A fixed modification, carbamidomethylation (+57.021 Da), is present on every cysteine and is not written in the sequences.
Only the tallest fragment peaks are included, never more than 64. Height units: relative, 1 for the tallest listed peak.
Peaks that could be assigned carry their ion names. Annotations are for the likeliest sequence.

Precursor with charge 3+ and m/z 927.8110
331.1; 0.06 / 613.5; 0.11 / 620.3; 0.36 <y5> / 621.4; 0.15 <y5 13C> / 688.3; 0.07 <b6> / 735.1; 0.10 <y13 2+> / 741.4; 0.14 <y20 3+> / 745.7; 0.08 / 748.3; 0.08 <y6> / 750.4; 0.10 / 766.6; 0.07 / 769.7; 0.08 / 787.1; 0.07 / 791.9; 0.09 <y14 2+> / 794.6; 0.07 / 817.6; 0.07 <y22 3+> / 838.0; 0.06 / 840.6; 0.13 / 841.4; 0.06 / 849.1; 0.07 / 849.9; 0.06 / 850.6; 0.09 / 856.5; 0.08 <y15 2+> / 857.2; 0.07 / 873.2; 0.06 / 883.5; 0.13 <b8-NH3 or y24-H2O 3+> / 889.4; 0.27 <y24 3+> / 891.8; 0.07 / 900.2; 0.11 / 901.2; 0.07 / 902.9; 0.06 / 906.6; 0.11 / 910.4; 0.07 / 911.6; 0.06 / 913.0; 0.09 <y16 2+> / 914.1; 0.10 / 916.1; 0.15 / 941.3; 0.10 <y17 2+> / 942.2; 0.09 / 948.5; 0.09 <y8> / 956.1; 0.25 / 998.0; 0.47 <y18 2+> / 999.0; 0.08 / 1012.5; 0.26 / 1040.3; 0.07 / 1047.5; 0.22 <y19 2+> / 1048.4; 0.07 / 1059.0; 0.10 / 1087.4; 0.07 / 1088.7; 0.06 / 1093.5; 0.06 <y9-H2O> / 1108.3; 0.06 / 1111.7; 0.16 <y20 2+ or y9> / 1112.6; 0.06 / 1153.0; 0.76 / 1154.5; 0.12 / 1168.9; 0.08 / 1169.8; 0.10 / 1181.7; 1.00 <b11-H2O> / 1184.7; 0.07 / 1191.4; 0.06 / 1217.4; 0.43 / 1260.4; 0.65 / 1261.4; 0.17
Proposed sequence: DSEIDKVLGLELGADDYVTKPFSNR
Estimated confidence: confident, 99%
PTMs: none | Elemental formula: C122H193N31O43 | Calculated monoisotopic mass: 2780.3869 Da | Mass error: +8.7 ppm | Share of listed intensity explained: 40% | Bonds covered: 13 of 24 | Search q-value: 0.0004 | Taxon: Trichococcus patagoniensis | Neutral mass: 2780.411 Da

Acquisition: The sample material stems from Trichococcus patagoniensis. Recorded for this sample: strain: DSM 18806T; material: cells; treatment: growth at 30 °C; extract: French press lysate, in-gel tryptic digest; fraction: gel slice c. Enzymatic digestion was performed using trypsin. The instrument in this experiment was LTQ Orbitrap; ions were fragmented by CID. Fragment tolerance: 0.5 m/z.